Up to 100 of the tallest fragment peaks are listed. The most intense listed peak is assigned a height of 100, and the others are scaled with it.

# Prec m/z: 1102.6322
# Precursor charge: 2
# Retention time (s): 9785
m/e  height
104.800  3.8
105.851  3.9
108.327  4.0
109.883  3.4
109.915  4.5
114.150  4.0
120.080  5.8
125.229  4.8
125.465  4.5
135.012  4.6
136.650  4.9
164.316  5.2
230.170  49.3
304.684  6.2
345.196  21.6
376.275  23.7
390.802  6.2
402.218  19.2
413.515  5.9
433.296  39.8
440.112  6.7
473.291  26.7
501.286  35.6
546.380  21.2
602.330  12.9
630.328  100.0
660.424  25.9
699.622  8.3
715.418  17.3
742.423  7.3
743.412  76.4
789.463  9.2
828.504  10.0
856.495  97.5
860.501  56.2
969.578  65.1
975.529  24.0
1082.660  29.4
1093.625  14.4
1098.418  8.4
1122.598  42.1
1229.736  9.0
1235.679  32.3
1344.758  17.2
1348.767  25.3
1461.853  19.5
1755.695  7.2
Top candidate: (+229.16)-N(+0.98)GVEILLLFDAENLGK(+229.16) (99%)
Chemical formula: C95[13C]8H168N20[15N]2O30; Matched intensity: 90%; Bonds covered: 15 of 15; Protein's organism: Felis catus
Fragment assignments: {"630.328": "b4", "856.495": "b6", "743.412": "b5", "969.578": "b7", "860.501": "y6", "230.170": "tag ion", "1122.598": "y8", "433.296": "y2", "501.286": "b3", "1235.679": "y9", "1082.660": "b8", "473.291": "a3", "660.424": "y4", "1348.767": "y10", "975.529": "y7", "376.275": "y1", "345.196": "b1", "546.380": "y3", "1461.853": "y11", "402.218": "b2", "715.418": "a5", "1344.758": "b10", "1093.625": "precursor-H2O^2", "602.330": "a4", "828.504": "a6", "789.463": "y5", "1229.736": "b9", "120.080": "Imm-F"}

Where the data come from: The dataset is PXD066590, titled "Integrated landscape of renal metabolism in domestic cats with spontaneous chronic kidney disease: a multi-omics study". Source organism: Felis catus. Experimental condition: material: kidney cortex. Protease for the digest: trypsin. Acquisition instrument: Orbitrap Fusion Lumos.